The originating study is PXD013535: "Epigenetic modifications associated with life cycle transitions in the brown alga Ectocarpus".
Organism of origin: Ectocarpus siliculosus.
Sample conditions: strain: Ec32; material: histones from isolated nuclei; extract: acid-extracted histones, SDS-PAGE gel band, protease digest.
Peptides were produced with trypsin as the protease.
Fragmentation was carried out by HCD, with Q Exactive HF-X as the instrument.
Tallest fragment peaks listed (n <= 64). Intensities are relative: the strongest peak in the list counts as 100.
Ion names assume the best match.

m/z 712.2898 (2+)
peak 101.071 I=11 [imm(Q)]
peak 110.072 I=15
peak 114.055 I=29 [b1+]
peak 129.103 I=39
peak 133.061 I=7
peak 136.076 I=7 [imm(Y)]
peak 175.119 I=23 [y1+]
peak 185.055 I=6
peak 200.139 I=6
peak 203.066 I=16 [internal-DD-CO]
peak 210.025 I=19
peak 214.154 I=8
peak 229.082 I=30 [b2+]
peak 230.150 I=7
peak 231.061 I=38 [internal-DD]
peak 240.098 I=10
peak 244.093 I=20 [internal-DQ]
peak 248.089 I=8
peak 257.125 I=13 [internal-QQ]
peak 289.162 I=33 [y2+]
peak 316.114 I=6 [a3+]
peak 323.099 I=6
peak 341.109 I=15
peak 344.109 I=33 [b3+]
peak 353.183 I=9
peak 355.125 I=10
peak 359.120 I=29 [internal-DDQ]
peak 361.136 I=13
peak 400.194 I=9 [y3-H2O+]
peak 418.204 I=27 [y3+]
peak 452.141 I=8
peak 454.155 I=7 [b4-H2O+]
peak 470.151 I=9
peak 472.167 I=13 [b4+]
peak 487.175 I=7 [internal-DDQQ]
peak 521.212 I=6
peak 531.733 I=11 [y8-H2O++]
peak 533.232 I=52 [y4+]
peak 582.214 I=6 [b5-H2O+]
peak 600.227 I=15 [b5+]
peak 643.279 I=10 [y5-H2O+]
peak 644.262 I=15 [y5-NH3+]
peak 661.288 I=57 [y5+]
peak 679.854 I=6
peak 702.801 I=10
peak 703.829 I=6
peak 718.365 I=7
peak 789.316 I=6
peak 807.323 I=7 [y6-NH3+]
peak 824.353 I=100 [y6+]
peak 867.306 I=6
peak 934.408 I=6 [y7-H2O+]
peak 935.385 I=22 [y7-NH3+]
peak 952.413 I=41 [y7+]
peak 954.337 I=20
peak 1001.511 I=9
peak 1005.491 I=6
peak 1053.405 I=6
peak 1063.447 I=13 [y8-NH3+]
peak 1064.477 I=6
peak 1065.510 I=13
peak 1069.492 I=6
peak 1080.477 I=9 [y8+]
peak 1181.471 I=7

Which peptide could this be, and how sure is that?
1. [Acetyl]-ADDQQYQDENR 0.99